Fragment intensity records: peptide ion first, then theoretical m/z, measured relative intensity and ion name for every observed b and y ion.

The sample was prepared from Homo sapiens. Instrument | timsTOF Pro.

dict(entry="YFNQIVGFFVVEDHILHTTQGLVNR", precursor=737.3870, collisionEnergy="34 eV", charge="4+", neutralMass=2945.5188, mz=[289.162,311.139,388.230,394.225,425.182,513.278,553.241,558.336,569.820,626.362,666.325,686.394,694.891,752.405,765.393,787.442,816.926,822.414,848.412,866.460,888.490,915.995,989.529,1025.549,1063.063,1080.549,1091.574,1116.551,1138.633,1141.108,1197.650], intensity=[8.3,46.5,49.3,31.2,29.2,29.2,19.4,43.8,29.2,7.6,34.0,40.3,33.3,100.0,15.3,54.2,47.9,7.6,63.9,57.6,18.1,55.6,31.9,31.9,31.9,20.8,38.2,6.9,47.2,91.0,45.8], ion=["y2","b2","y3","y7^2+","b3","y9^2+","b4","y5","y10^2+","y11^2+","b5","y6","y12^2+","y13^2+","b6","y7","y14^2+","b7","b14^2+","y15^2+","y8","y16^2+","y17^2+","y9","y18^2+","b18^2+","y19^2+","b9","y10","y20^2+","y21^2+"])

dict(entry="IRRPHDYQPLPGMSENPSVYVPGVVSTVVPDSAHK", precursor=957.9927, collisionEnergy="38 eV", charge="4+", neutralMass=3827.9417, mz=[388.220,426.294,477.256,533.781,557.268,619.841,638.849,654.321,696.878,753.389,775.432,781.406,946.465,953.505,1040.537,1088.042,1139.605,1169.573,1219.108,1228.610,1345.679,1392.748,1395.213], intensity=[51.5,47.5,91.1,47.5,10.9,96.0,100.0,82.2,66.4,51.5,21.8,89.1,99.0,35.6,20.8,32.7,10.9,47.5,34.6,32.7,14.9,22.8,37.6], ion=["b6^2+","b3","y9^2+","b8^2+","y5","y12^2+","b10^2+","y6","y14^2+","y7","b6","b13^2+","b16^2+","y9","y10","b19^2+","y11","b20^2+","b21^2+","y24^2+","b24^2+","y14","b25^2+"])

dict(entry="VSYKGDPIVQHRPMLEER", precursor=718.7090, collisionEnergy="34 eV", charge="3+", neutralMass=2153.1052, mz=[304.162,534.274,647.838,650.314,752.906,774.381,810.420,838.930,930.483,1028.026], intensity=[73.3,100.0,83.3,71.7,85.0,71.7,85.0,100.0,16.7,66.7], ion=["y2","y8^2+","y10^2+","b6","y12^2+","y6","y13^2+","y14^2+","y7","y17^2+"])

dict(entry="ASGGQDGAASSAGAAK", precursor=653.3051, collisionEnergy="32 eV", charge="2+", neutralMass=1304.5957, mz=[346.208,504.278,516.205,591.310,662.347,733.384,790.405,905.432,1147.534], intensity=[49.2,46.1,96.9,15.4,33.8,15.4,100.0,72.3,15.4], ion=["y4","y6","b6","y7","y8","y9","y10","y11","y14"])

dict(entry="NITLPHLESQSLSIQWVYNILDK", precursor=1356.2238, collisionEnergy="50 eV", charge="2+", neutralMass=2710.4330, mz=[329.182,488.308,539.319,789.462,1005.536,1133.595,1333.711], intensity=[47.8,89.1,23.9,100.0,21.7,50.0,100.0], ion=["b3","y4","b5","b7","b9","b10","b12"])

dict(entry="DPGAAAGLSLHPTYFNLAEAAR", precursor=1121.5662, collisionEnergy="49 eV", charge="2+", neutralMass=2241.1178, mz=[517.273,540.241,891.468,990.500,1252.632,1389.691,1498.733], intensity=[20.0,100.0,20.0,18.2,18.2,69.1,41.8], ion=["y5","b7","y8","b11","y11","y12","b15"])

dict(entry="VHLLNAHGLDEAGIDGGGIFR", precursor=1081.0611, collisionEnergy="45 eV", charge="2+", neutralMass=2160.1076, mz=[237.135,322.187,350.219,463.303,577.346,606.336,648.383,785.442,1376.680,1555.786], intensity=[78.0,44.0,82.0,74.0,60.0,100.0,58.0,86.0,42.0,20.0], ion=["b2","y2","b3","b4","b5","y6","b6","b7","y14","b15"])

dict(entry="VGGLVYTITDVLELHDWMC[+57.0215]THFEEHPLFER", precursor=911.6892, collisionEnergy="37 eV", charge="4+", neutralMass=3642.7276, mz=[214.119,327.203,331.187,426.271,464.238,589.334,602.293,661.367,690.382,721.347,801.362,803.466,959.922,1017.435,1019.541,1085.965,1142.507,1207.028,1263.570,1313.104,1370.618], intensity=[51.7,89.0,74.7,73.6,25.3,91.2,13.2,43.9,60.4,14.3,100.0,11.0,50.5,26.4,63.7,13.2,45.0,24.2,49.4,57.1,25.3], ion=["b3","b4","y5^2+","b5","y7^2+","b6","y9^2+","y5","b7","y11^2+","y12^2+","b8","y14^2+","y15^2+","b10","y16^2+","y17^2+","y18^2+","y19^2+","y20^2+","y21^2+"])

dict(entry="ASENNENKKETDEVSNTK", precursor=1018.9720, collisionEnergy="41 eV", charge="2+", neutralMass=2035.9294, mz=[449.235,548.304,677.346,759.290,1015.480], intensity=[100.0,88.6,37.1,50.0,31.4], ion=["y4","y5","y6","b7","b9"])

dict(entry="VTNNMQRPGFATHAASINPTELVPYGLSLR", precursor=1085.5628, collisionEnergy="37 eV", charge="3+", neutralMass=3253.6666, mz=[727.852,798.889,805.457,898.947,904.525,955.968,1055.018,1145.552,1176.082,1225.616,1344.752], intensity=[100.0,15.9,49.3,36.2,62.3,29.0,78.3,87.0,14.5,65.2,14.5], ion=["b13^2+","b15^2+","y7","b17^2+","y8","b18^2+","b20^2+","b10","b22^2+","b23^2+","y12"])

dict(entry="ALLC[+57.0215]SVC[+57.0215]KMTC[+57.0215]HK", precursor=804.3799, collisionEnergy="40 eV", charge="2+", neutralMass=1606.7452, mz=[298.213,458.243,644.344,804.374,804.385,964.416,1150.517,1310.547,1423.631], intensity=[59.3,45.0,27.5,100.0,92.3,12.6,43.9,13.2,12.6], ion=["b3","b4","b6","b7","y6","y7","y9","y10","y11"])

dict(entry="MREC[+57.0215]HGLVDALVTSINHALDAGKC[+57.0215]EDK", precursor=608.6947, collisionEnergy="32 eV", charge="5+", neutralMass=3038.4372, mz=[262.140,288.149,357.644,386.155,404.187,417.191,442.697,461.700,492.231,518.242,549.745,551.213,553.761,577.222,585.263,622.290,641.805,679.308,679.312,691.339,714.281,735.854,736.329,741.863,771.302,779.370,807.367,829.894,879.428,884.387,922.393,983.455,1002.991,1029.002,1035.478,1098.482,1106.515,1117.046,1169.519,1243.574,1282.603,1470.701], intensity=[11.6,6.4,12.6,19.2,12.4,13.0,37.5,9.6,24.8,4.8,100.0,10.4,13.0,6.0,66.5,17.4,21.0,2.2,4.8,19.0,8.6,14.8,7.4,15.0,9.2,18.8,6.2,8.4,17.8,7.4,16.8,2.0,10.0,7.0,2.0,4.6,11.0,6.8,12.0,2.2,8.0,11.4], ion=["y2","b2","b5^2+","b6^2+","y7^2+","b3","b7^2+","y8^2+","b8^2+","y9^2+","b9^2+","y4","y10^2+","b4","b10^2+","y11^2+","b11^2+","y5","y12^2+","b12^2+","b5","y13^2+","y6","b13^2+","b6","y14^2+","y7","y15^2+","y16^2+","b7","y8","b8","b18^2+","y19^2+","y9","b9","y10","b20^2+","b10","y11","b11","y13"])

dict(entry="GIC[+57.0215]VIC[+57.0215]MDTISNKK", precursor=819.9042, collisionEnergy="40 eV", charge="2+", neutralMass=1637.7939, mz=[275.208,331.143,430.212,476.283,543.296,589.367,690.414,805.441,936.482,949.394,1096.513,1209.597,1468.696], intensity=[67.0,39.2,100.0,88.7,23.7,40.2,47.4,24.7,56.7,26.8,28.9,51.6,21.7], ion=["y2","b3","b4","y4","b5","y5","y6","y7","y8","b8","y9","y10","y12"])